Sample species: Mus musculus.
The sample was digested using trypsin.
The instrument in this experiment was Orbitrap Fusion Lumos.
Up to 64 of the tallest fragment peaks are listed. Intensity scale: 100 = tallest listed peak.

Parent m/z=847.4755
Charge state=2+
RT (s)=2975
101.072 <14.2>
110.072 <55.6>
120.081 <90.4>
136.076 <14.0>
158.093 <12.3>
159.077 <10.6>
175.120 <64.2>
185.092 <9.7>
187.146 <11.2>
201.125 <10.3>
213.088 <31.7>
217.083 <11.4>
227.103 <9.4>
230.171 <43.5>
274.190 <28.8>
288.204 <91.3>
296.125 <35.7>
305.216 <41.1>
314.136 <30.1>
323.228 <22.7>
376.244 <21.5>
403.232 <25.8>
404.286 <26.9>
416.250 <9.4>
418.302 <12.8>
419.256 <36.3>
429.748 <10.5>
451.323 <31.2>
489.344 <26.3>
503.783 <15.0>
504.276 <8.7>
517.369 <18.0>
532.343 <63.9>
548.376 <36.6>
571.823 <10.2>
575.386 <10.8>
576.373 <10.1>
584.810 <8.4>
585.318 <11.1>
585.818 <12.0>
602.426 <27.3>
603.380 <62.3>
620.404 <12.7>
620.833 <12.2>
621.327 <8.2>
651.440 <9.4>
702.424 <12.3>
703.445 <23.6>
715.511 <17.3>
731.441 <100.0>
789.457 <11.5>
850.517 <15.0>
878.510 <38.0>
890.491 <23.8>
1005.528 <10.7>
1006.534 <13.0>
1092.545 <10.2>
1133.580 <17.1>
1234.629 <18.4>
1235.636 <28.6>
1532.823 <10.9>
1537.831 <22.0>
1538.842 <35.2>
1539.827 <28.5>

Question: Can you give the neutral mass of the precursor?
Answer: 1692.936 Da, found by subtracting 1.00728 from the m/z and multiplying the difference by 2.

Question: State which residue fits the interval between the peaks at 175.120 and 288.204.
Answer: Gap 113.084: leucine or isoleucine (L/I), residue mass 113.084.

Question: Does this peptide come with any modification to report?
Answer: Yes, a TMTpro tag on the N-terminus.

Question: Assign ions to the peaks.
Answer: 175.120 [y1]; 288.204 [y2]; 403.232 [y3]; 1092.545 [y9]; 489.344 [b2]; 602.426 [b3]; 715.511 [b4]; 158.093 [y1-NH3]; 120.081 [F immonium]; 305.216 [cleaved tag]

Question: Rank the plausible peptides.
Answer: [TMTpro]-AIIIFANEDDIR
Posterior probability: 85%
Could also be: n/a

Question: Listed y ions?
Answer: y1, y2, y3 and y9.

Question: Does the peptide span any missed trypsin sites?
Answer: None were missed.